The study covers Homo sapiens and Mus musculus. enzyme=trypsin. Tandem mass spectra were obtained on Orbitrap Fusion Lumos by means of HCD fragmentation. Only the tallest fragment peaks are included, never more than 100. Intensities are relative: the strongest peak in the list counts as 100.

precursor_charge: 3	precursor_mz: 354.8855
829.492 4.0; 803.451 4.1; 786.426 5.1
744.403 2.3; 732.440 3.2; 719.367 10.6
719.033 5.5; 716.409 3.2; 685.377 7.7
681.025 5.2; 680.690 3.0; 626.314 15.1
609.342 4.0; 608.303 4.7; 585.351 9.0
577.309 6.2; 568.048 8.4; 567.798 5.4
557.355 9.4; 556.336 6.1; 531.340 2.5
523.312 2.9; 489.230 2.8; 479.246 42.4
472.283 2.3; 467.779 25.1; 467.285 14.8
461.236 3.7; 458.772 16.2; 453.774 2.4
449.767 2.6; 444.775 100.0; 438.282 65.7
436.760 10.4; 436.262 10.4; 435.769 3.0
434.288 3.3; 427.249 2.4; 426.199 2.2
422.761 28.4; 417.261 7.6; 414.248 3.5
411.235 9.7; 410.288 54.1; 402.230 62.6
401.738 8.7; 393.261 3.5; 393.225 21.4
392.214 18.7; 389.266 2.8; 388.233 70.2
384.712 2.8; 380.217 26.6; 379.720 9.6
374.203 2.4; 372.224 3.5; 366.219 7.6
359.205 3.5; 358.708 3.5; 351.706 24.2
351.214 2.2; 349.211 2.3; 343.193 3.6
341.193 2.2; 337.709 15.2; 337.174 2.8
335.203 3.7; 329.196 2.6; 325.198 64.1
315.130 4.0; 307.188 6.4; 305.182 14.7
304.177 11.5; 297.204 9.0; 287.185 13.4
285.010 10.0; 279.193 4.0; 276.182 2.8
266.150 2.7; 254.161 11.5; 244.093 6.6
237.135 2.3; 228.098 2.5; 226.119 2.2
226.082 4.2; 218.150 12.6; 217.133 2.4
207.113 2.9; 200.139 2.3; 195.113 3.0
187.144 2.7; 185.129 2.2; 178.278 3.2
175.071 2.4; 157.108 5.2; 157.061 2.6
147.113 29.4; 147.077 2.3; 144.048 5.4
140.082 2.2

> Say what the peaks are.
y1 at 147.113 | y7++ at 453.774 | b2 at 304.177 | b3 at 417.261 | b4++ at 287.185 | b5++ at 351.706 | b6 at 803.451 | b6++ at 402.230 | b7++ at 458.772 | y4-NH3++ at 237.135 | b4-NH3 at 556.336 | b5-NH3 at 685.377 | b5-NH3++ at 343.193 | b6-NH3 at 786.426 | b6-H2O++ at 393.225 | b7-H2O++ at 449.767 | a2 at 276.182 | a3 at 389.266 | prec-NH3+++ at 349.211

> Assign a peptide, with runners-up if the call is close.
RFLRETLK (0.99)